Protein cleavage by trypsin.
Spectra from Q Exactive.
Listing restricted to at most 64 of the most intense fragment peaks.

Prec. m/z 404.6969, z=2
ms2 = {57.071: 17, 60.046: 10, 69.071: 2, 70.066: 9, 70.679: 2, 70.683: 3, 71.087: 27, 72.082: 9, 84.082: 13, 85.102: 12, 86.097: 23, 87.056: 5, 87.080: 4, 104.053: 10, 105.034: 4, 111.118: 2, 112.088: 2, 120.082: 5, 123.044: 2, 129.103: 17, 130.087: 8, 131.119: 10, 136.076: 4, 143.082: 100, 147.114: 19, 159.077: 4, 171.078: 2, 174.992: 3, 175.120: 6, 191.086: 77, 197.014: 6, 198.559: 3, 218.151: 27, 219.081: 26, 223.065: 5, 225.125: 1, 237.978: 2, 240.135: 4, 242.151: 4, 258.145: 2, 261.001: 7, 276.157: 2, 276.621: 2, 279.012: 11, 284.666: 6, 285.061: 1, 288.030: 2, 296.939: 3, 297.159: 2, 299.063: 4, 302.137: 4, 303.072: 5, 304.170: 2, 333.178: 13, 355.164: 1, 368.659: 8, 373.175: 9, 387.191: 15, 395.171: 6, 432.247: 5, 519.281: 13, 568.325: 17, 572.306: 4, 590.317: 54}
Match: SMASVDAK
Reliability: very high
Modifications: none
Monoisotopic mass: 807.3797 Da
Error: -0.5 ppm
Share of listed intensity explained: 48%
Cleavages seen: 6 of 7
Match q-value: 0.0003
Precursor neutral mass: 807.379 Da
Order not shown by the fragments: S1-M2
Labelled peaks:
191.086 → a2
590.317 → y6
218.151 → y2
219.081 → b2
147.114 → y1
129.103 → y1-H2O
519.281 → y5
84.082 → Imm-K-NH3
333.178 → y3
104.053 → Imm-M
60.046 → a1
72.082 → Imm-V
373.175 → int. ASVD
130.087 → y1-NH3
432.247 → y4
572.306 → y6-H2O
302.137 → int. SVD
240.135 → int. ASV-H2O
159.077 → int. AS
258.145 → int. ASV